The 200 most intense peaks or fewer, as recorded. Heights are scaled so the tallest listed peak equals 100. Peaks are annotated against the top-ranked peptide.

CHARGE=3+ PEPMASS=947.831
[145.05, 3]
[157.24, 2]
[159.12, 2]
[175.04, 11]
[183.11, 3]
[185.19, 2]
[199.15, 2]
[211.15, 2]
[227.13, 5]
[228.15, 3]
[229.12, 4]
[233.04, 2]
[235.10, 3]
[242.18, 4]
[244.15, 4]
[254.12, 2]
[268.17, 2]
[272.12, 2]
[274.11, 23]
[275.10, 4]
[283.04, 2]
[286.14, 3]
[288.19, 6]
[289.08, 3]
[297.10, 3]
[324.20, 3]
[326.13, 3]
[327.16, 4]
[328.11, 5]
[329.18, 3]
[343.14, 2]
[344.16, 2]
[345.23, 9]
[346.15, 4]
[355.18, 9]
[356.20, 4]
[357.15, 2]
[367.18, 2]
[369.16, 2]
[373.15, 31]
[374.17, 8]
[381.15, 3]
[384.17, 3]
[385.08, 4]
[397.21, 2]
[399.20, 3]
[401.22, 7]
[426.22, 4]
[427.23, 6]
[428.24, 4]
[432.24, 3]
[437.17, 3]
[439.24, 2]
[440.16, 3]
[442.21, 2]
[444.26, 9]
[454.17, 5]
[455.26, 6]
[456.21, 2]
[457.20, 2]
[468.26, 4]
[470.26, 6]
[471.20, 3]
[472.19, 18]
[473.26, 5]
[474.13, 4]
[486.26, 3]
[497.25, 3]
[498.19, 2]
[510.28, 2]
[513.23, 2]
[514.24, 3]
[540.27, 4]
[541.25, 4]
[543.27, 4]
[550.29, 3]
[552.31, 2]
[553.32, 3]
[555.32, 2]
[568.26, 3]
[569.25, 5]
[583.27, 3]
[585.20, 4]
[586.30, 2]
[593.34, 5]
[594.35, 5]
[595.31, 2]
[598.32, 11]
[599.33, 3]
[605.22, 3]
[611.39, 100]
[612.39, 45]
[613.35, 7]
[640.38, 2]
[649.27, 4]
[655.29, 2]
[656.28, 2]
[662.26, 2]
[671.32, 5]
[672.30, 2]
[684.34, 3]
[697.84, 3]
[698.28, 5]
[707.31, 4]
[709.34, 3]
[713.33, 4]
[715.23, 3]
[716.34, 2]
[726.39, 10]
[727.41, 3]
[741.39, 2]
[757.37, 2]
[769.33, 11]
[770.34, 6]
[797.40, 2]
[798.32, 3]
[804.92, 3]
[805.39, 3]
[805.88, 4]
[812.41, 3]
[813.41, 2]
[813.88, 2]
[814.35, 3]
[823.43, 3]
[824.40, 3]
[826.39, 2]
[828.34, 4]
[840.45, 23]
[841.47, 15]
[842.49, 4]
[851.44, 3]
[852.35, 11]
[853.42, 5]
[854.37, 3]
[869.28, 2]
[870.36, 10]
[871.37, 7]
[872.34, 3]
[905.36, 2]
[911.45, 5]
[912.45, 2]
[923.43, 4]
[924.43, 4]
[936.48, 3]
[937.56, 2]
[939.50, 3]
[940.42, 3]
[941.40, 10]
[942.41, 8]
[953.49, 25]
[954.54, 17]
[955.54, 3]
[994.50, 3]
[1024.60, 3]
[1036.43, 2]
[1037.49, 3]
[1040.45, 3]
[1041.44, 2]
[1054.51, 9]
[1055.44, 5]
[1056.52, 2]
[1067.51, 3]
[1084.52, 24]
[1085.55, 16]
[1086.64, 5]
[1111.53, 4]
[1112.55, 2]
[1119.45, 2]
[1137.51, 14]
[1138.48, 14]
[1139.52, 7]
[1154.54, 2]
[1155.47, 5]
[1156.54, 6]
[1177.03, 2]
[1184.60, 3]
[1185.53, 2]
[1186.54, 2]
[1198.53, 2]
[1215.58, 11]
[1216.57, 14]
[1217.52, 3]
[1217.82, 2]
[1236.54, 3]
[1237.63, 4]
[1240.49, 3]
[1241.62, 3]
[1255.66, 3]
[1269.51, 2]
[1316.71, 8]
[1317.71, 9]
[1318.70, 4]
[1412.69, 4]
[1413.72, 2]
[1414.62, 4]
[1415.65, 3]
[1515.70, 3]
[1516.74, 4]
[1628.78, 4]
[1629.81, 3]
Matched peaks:
175.04	y1 +R
288.19	y2 +I
401.22	y3 +L
514.24	y4 +L
611.39	y5 +P
726.39	y6 +D
840.45	y7 +N
953.49	y8 +L
1084.52	y9 +M
1215.58	y10 +M
1316.71	y11 +T
1137.51	y20(2+)
145.05	b2 +SG
274.11	b3 +E
373.15	b4 +V
472.19	b5 +V
569.25	b6 +P
698.28	b7 +E
826.39	b8 +K
939.50	b9 +I
1054.51	b10 +D
1111.53	b11 +G
1240.49	b12 +E
355.18	b4-H2O
870.36	b17-H2O(2+)
444.26	a5
374.17	b4 13C
473.26	b5 13C
612.39	y5 13C
727.41	y6 13C
841.47	y7 13C
954.54	y8 13C
1055.44	b10 13C
1085.55	y9 13C
1112.55	b11 13C
Possible identities:
1. SGEVVPEKIDGETALTMMLNDPLLIR (confidence 98%)
Mods: none; Molecular formula: C123H209N31O41S2; Intensity explained: 45%; Protein match: Nitrogenase-associated protein (Tery_3773, Q10Y53); Position in protein: 66-91; Taxon: Trichodesmium erythraeum; Observed mass: 2840.471 Da

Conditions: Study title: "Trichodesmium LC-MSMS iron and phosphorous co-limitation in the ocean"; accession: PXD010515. Sample species: Trichodesmium erythraeum IMS101. Experimental condition: strain: IMS101. Protease for the digest: trypsin. Analysis was carried out on Orbitrap Fusion. Fragment tolerance: 0.5 m/z.